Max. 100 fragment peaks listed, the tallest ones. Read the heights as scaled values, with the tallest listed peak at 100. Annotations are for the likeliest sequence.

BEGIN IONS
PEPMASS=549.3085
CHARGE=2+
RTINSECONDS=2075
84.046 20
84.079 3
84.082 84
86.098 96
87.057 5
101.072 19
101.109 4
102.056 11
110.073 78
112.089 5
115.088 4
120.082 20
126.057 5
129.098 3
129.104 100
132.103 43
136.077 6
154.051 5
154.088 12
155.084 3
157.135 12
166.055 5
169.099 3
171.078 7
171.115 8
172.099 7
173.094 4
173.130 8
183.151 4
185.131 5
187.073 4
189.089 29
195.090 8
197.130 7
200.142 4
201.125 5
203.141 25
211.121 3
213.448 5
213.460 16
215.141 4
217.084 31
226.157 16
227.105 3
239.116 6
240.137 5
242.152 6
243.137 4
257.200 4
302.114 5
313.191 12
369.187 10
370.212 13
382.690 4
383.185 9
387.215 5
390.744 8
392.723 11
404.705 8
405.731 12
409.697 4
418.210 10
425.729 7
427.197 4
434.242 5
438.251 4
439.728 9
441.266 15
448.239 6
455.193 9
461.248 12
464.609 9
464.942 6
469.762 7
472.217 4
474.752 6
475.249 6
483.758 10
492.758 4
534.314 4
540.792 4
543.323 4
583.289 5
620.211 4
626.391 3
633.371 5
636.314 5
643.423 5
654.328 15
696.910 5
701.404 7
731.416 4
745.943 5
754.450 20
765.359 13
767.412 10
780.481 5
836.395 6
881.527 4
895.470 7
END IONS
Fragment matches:
84.046	imm. E-18
84.082	imm. K-17
86.098	imm. L/I
101.072	imm. Q
101.109	imm. K
102.056	imm. E
110.073	imm. H
132.103	y1
185.131	y2-18
189.089	a2
203.141	y2
217.084	b2
313.191	y3-18
390.744	y7^2+
427.197	a4
438.251	internal THKA
439.728	b8-17^2+
441.266	y8^2+
448.239	b8^2+
455.193	b4
474.752	b9-18^2+
475.249	b9-17^2+
483.758	b9^2+
540.792	parent-17^2+
583.289	b5
626.391	y6-17
636.314	b6-18
643.423	y6
654.328	b6
767.412	b7
780.481	y7
881.527	y8
895.470	b8
Candidates, best first:
* SETHKAIQAL - very strong, 99%
Elemental formula: C47H80N14O16
Bonds covered: 8 of 9
Protein: Poly(U)-binding-splicing factor PUF60 (PUF60, Q9UHX1)
Protein's organism: Homo sapiens
Precursor neutral mass: 1096.602 Da

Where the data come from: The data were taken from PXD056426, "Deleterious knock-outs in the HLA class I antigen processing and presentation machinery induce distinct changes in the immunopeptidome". The sample material stems from Homo sapiens. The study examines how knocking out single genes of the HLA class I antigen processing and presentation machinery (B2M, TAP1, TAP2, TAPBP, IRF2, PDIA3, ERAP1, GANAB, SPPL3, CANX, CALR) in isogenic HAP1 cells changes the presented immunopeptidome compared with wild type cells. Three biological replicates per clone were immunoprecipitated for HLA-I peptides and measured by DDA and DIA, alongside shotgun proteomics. A protease was not used on the sample before the peptides were measured. The measurements used Q Exactive HF as the mass spectrometer and HCD for fragmentation.